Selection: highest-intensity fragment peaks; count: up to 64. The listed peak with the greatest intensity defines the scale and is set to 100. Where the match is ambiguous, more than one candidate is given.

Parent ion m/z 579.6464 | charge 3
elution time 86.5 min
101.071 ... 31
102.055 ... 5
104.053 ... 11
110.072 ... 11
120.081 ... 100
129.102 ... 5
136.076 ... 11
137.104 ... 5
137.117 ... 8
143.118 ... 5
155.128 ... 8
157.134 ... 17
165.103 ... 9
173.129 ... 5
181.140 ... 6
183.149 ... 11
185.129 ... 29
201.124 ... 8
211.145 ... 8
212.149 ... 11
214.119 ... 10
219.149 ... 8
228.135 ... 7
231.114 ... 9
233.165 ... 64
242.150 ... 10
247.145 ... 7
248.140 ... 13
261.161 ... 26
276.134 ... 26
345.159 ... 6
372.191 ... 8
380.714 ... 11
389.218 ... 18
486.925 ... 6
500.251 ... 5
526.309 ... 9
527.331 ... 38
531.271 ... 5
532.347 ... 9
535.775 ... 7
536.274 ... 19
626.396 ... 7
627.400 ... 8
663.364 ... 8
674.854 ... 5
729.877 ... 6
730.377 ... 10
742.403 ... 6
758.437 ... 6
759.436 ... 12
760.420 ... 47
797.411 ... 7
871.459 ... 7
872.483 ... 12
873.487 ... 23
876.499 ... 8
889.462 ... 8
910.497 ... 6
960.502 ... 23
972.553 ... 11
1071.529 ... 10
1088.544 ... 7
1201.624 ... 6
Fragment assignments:
ion	m/z
y1 +K(+8.01)	155.128
y2 +G	212.149
y5 +NSL	526.309
y6 +H	663.364
y7 +P	760.420
y7 2+	380.714
y8 +E	889.462
y9 +A	960.502
y12 2+ +FLQ	674.854
b2 +LF	261.161
b3 +Q	389.218
y1-H2O	137.117
y7-H2O	742.403
y8-H2O	871.459
y10-NH3	1071.529
y10-H2O 2+	535.775
y10-NH3 2+	536.274
y13-H2O 2+	729.877
y13-NH3 2+	730.377
b3-NH3	372.191
a2	233.165
int. SL-CO	173.129
int. SL	201.124
int. LQ	242.150
int. FQ-CO	248.140
int. FQ	276.134
Imm-Q	101.071
Imm-E	102.055
Imm-H	110.072
Imm-F	120.081
Best candidate: LFQFLQAEPHNSLGK(+8.01), 99%
Mods: a heavy SILAC label on K15; Chemical formula: C74[13C]6H121N19[15N]2O22; Theoretical neutral mass: 1735.9137 Da; Mass error: +2.1 ppm; Bond coverage: 9 of 14; Residues the ladder does not order: L1-F2, F4-Q6, N11-L13

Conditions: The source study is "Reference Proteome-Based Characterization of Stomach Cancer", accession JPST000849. Sample from Homo sapiens. Gastric cancer cell lysates mixed with a heavy SILAC-labelled reference proteome, digested, peptides fractionated, and fractions analysed by LC-MS/MS on a Q Exactive. Experimental condition: strain: SNU-1; material: cells; health: stomach cancer; fraction: fraction 7. Digested with trypsin. Data were collected with HCD fragmentation on Q Exactive.